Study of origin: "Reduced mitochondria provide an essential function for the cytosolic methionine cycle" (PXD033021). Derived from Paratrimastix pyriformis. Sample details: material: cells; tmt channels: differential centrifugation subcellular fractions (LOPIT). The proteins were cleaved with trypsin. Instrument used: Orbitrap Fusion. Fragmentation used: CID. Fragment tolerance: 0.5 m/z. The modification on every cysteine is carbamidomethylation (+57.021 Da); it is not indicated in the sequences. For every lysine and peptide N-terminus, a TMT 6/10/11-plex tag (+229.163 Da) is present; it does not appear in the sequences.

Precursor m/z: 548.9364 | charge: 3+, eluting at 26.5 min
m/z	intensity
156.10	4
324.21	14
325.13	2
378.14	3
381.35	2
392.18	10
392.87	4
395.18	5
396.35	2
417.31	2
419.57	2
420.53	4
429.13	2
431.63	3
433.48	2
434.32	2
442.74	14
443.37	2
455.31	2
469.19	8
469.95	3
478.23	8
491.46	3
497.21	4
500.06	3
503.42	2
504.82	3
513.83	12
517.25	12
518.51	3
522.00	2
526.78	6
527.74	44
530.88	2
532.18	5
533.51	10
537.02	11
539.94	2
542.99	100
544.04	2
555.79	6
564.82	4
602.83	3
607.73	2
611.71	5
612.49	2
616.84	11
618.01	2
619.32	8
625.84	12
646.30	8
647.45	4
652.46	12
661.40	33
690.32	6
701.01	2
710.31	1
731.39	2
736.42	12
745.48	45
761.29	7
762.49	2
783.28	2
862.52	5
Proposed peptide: TGEEHTAASHAPAH [0.99]
Modifications: only the fixed ones; Theoretical neutral mass: 1643.7855 Da; Mass error: +1.1 ppm; Cleavages seen: 10 of 13; Organism: Paratrimastix pyriformis; Observed mass: 1643.787 Da
Peak assignments: prec-18^3 542.99; b13^2 745.48; b11^2 661.40; y3 324.21; b6^2 442.74; b11-18^2 652.46; b3 517.25; b13-18^2 736.42; b10^2 625.84; b8^2 513.83; b10-18^2 616.84; b5^2 392.18; b7^2 478.23; b4 646.30; y6 619.32; y8 761.29; y7 690.32; y9 862.52; y5 532.18; y4 395.18; y11^2 564.82; y1 156.10; b4+i 647.45; y9^2 431.63; b5 783.28; y4+i 396.35